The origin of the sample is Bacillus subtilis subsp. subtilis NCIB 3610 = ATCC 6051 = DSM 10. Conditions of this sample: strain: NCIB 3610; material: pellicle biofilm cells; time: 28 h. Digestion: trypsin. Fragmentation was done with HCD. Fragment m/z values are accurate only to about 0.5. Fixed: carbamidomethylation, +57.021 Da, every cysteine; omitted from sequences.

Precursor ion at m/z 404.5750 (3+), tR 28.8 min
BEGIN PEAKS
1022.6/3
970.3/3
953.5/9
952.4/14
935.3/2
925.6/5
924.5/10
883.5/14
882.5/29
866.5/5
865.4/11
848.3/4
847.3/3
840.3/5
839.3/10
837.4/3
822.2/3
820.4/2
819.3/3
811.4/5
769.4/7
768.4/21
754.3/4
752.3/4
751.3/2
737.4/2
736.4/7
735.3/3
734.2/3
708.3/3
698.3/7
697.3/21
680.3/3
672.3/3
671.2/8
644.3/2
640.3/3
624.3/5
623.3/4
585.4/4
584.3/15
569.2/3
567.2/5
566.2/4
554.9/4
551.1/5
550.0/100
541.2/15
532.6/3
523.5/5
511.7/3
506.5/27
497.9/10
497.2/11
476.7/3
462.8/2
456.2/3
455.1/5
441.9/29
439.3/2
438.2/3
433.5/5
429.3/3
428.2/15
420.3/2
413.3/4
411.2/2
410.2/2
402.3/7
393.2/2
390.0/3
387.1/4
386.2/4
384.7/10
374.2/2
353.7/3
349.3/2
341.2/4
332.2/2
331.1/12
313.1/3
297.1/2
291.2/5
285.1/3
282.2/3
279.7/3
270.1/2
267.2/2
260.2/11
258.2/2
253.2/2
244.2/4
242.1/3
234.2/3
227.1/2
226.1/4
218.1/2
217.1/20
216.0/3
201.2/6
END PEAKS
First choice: LSENALRPALK [almost certain, 99%]
Precursor error: -0.2 ppm
Bonds covered: 9 of 10
Source protein: Plipastatin synthase subunit C (ppsC, P39847)
Taxon: Bacillus subtilis
Precursor neutral mass: 1210.703 Da
Order not fixed by the main ion series: L10-K11
Explained peaks: y2 at 260.2, y3 at 331.1, y7++ at 384.7, y4 at 428.2, y4 isotope at 429.3, y8++ at 441.9, y9-H2O++ or b5-H2O at 497.2, y9++ at 506.5, y10-NH3++ or y10-H2O++ at 541.2, y10++ at 550.0, y5 at 584.3, y5 isotope at 585.4, y6 at 697.3, y6 isotope at 698.3, y7 at 768.4, y7 isotope at 769.4, y8-NH3 at 865.4, y8-NH3 isotope at 866.5, y8 at 882.5, y8 isotope at 883.5, b9 at 952.4, b9 isotope at 953.5